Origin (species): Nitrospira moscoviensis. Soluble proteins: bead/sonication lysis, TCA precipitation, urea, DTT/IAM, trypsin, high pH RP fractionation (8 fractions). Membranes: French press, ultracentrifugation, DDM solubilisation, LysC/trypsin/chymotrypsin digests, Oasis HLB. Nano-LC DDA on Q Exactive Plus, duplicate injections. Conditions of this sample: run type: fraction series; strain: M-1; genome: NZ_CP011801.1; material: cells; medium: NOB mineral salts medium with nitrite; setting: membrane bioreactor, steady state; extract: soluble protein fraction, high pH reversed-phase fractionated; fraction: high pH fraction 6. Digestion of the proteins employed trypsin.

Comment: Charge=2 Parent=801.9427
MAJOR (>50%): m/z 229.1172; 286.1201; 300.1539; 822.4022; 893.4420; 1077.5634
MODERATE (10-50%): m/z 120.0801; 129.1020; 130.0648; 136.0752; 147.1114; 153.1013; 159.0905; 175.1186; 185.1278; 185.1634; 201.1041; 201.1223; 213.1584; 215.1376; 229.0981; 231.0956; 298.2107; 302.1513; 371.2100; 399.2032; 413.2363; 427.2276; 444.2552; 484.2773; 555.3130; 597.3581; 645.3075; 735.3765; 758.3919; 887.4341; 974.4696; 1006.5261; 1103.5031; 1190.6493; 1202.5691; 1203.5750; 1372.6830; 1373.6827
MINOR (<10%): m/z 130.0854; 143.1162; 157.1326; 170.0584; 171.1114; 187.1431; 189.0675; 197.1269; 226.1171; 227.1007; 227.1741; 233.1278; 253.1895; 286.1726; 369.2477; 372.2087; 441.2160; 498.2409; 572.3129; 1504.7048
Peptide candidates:
1. DLALLALASYQPATR (99%)
Modified residues: none
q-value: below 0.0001
Neutral mass: 1601.871 Da
Residues the ladder does not order: D1-L2, P12-T14
Fragment annotation:
- 136.08: imm. Y
- 157.13: internal LA-28
- 175.12: y1
- 185.13: internal LA
- 201.12: a2
- 226.12: internal QP
- 227.17: internal LL
- 229.12: b2
- 298.21: internal LAL
- 300.15: b3
- 369.25: internal ALLA
- 413.24: b4
- 427.23: y4-17
- 444.26: y4
- 572.31: y5
- 597.36: b6
- 735.38: y6
- 822.40: y7
- 893.44: y8
- 1006.53: y9
- 1077.56: y10
- 1190.65: y11